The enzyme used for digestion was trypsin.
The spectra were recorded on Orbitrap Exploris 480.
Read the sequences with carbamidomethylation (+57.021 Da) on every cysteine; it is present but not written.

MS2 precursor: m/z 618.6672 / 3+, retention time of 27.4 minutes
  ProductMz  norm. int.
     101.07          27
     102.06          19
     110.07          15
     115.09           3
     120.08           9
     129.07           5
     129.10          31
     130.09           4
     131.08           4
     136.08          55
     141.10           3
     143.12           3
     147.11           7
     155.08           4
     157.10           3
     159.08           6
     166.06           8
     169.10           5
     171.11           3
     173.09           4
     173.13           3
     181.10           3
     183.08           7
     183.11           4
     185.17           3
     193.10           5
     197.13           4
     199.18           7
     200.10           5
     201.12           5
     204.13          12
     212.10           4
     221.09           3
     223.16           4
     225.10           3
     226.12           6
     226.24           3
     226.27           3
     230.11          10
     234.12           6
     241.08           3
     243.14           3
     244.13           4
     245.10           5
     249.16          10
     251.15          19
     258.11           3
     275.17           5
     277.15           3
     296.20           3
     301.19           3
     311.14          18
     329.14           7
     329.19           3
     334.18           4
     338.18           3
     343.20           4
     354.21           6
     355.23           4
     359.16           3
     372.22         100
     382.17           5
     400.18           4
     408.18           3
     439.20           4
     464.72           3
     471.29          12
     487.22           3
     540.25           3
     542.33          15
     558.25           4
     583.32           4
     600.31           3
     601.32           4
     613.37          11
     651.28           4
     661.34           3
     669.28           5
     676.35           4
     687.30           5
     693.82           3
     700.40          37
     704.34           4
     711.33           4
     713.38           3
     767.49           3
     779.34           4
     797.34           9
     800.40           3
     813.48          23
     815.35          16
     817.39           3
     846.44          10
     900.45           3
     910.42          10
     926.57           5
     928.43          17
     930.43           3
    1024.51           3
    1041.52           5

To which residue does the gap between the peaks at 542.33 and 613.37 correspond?
Taking the difference yields 71.04, in agreement with alanine (A), residue mass 71.04.

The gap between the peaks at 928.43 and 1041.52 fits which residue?
The interval measures 113.09 and matches leucine or isoleucine (L/I), residue mass 113.08.

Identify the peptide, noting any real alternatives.
EAQAGTEQLLLSAAVPAGK, probability 0.90

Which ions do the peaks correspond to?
{"imm(Q)": 101.07, "a1": 102.06, "int(AG)": 129.07, "y1-H2O": 129.10, "y1-NH3": 130.09, "int(GT-CO)": 131.08, "int(PA-CO)": 141.10, "int(AV-CO)": 143.12, "y1": 147.11, "int(GT)": 159.08, "int(PA)": 169.10, "int(AV)": 171.11, "a2": 173.09, "int(LS-CO)": 173.13, "b2-H2O": 183.08, "int(LS-H2O)": 183.11, "int(VP)": 197.13, "int(AQ)": 200.10, "int(LS)": 201.12, "y2": 204.13, "int(AGT-H2O)": 212.10, "int(PAG)": 226.12, "int(AGT)": 230.11, "int(EQ)": 258.11, "y3": 275.17, "b3-H2O": 311.14, "b3": 329.14, "int(SAAV)": 329.19, "int(LSAA)": 343.20, "y4-H2O": 354.21, "int(QLL)": 355.23, "int(TEQ)": 359.16, "y4": 372.22, "b4-H2O": 382.17, "b4": 400.18, "b5-H2O": 439.20, "y5": 471.29, "b6-H2O": 540.25, "y6": 542.33, "b6": 558.25, "y7": 613.37, "b7-H2O": 669.28, "b7": 687.30, "y8": 700.40, "b8-H2O": 797.34, "y9": 813.48, "b8": 815.35, "a9": 900.45, "b9-H2O": 910.42, "y10": 926.57, "b9": 928.43, "b10-NH3": 1024.51, "b10": 1041.52}

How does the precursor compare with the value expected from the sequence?
The error is -5.2 ppm relative to the theoretical m/z of 618.6704.

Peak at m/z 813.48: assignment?
Peak at m/z 813.48, assigned y9: the last 9 residues (LSAAVPAGK), charge 1+.

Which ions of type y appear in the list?
y1, y2, y3, y4, y5, y6, y7, y8, y9 and y10.